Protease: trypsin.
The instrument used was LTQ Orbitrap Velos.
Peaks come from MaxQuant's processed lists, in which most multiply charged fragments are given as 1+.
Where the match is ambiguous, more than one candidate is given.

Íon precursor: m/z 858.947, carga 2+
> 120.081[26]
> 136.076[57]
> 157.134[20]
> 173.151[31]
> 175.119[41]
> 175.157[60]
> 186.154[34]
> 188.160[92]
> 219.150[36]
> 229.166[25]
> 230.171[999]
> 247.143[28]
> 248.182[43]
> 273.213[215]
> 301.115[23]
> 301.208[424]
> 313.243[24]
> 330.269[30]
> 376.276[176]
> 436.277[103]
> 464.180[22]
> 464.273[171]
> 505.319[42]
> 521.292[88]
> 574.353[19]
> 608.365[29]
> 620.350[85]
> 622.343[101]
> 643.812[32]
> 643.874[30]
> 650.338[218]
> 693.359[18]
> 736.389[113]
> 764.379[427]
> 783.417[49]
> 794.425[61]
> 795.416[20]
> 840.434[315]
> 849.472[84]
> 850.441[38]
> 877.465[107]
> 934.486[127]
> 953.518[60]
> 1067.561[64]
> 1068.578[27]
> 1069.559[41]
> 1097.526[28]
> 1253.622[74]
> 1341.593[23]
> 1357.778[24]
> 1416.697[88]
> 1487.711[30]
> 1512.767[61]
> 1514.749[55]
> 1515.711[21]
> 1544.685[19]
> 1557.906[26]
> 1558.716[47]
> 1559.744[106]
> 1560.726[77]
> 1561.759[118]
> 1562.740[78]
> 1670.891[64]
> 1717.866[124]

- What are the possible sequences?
  [+229.1629]-AYGENIGYS[+27.9949]EK[+229.1629] - probable

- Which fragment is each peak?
  136.076,immonium Y
230.171,intact tag
273.213,a1
301.115,int. GEN
301.208,b1
376.276,y1
436.277,a2
464.180,int. YGEN
464.273,b2
505.319,y2
521.292,b3
620.350,y3
622.343,a4
650.338,b4
736.389,a5
764.379,b5
783.417,y4
840.434,y5
849.472,a6
850.441,parent-NH3 2+
877.465,b6
934.486,b7
953.518,y6
1067.561,y7
1253.622,y9
1416.697,y10